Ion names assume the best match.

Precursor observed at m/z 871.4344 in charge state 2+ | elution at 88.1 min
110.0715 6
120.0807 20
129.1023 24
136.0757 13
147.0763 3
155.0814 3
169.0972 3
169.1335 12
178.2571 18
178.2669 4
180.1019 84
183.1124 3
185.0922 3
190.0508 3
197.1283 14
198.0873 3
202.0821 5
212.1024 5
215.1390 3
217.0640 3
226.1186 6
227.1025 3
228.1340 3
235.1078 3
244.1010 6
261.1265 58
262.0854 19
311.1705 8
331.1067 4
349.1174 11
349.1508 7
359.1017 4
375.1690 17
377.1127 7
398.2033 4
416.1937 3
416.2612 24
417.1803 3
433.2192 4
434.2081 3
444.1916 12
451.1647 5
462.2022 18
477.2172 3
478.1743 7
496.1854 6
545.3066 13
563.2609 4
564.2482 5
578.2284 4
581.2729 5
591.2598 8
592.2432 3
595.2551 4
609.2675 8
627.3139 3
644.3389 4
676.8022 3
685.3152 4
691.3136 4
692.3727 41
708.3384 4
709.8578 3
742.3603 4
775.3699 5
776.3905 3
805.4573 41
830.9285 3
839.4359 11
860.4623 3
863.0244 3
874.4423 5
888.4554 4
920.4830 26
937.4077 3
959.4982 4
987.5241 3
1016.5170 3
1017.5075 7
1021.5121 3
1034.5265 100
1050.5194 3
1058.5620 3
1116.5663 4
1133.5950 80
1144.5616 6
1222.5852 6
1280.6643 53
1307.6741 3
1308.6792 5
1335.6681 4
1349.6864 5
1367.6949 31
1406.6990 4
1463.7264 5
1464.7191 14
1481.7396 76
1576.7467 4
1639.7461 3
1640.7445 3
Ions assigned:
147.0763: y_2 +AG
416.2612: y_4 +RI
545.3066: y_5 +E
692.3727: y_6 +F
805.4573: y_7 +I
920.4830: y_8 +D
1034.5265: y_9 +N
1133.5950: y_10 +V
1280.6643: y_11 +F
1367.6949: y_12 +S
1481.7396: y_13 +N
261.1265: b_2 +IM[Oxidation]
375.1690: b_3 +N
462.2022: b_4 +S
609.2675: b_5 +F
708.3384: b_6 +V
937.4077: b_8 +ND
1016.5170: y_9-H2O
1017.5075: y_9-NH3
1116.5663: y_10-NH3
1349.6864: y_12-H2O
1463.7264: y_13-H2O
197.1283: b_2-CH4SO
311.1705: b_3-CH4SO
398.2033: b_4-CH4SO
444.1916: b_4-H2O
591.2598: b_5-H2O
592.2432: b_5-NH3
644.3389: b_6-CH4SO
691.3136: b_6-NH3
434.2081: a_4
581.2729: a_5
839.4359: precursor-CH4SO 2+
202.0821: int(NS)
235.1078: int(SF)
262.0854: int(M[Oxidation]N)
331.1067: int(M[Oxidation]NS-H2O)
349.1174: int(M[Oxidation]NS)
349.1508: int(NSF)
433.2192: int(FER)
496.1854: int(M[Oxidation]NSF)
120.0807: Imm-F
What it could be: {"IM[Oxidation]NSFVNDIFERIAG": "99%"}
Modified residues: oxidation on M2; Chemical formula: C77H120N20O24S; Precursor mass error: +2.1 ppm; Bond coverage: 11 of 14; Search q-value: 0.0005; Measured neutral mass: 1740.854 Da; Order taken from the database: I1-M2, R12-I13, A14-G15

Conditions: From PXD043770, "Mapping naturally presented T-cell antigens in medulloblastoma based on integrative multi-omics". Species sampled: Homo sapiens. Sample details: material: brain tumor tissue; clinical group: medulloblastoma; extract: HLA class II immunoprecipitation (Tü39 and L243). The spectra come from peptides that were not subjected to protease digestion. For these measurements the instrument was Orbitrap Fusion Lumos and fragmentation was done by HCD.